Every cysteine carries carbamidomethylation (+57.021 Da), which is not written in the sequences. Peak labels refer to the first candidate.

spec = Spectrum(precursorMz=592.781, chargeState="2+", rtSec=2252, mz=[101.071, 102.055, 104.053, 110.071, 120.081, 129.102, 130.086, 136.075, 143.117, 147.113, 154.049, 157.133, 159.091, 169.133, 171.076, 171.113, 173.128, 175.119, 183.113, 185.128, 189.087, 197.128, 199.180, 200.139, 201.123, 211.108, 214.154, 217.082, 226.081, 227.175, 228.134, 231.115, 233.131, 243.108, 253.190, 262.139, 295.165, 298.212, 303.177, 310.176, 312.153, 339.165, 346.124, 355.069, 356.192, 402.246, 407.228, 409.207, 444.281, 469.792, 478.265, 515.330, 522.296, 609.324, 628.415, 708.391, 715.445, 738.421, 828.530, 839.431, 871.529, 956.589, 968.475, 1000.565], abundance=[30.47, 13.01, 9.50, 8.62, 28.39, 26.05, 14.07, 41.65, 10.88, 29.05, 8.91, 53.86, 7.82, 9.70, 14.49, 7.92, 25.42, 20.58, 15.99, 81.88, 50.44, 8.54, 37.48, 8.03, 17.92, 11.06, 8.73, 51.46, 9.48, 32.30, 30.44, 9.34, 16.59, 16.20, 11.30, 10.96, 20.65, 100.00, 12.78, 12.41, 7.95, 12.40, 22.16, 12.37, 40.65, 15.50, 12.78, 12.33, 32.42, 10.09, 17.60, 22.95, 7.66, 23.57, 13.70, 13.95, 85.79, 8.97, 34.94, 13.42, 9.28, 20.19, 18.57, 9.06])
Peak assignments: b2 217.082; a2 189.087; y1 147.113; immonium F 120.081; y1-H2O 129.102; y5 609.324; b3 346.124; y8 968.475; y1-NH3 130.086; y6 708.391; y7 839.431; immonium E 102.055; y3 409.207; y2 262.139; immonium M 104.053; y4 522.296
Assignment: SEEMVSLFDK
Confidence in the match: high
Elemental formula: C51H81N11O19S; Cleavages seen: 8 of 9; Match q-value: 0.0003; Order taken from the database: S1-E2

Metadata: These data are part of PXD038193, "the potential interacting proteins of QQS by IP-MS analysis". The sample was taken from Arabidopsis thaliana. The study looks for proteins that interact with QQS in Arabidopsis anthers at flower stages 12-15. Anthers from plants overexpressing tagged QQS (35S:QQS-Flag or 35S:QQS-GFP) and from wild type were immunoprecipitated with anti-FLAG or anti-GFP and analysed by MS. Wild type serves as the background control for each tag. Experimental condition: material: anthers; time: flower stage 12-15; genotype: QQS overexpression (35S:QQS-Flag); extract: anti-FLAG immunoprecipitation. enzyme=trypsin. Spectra from LTQ, fragmentation method HCD.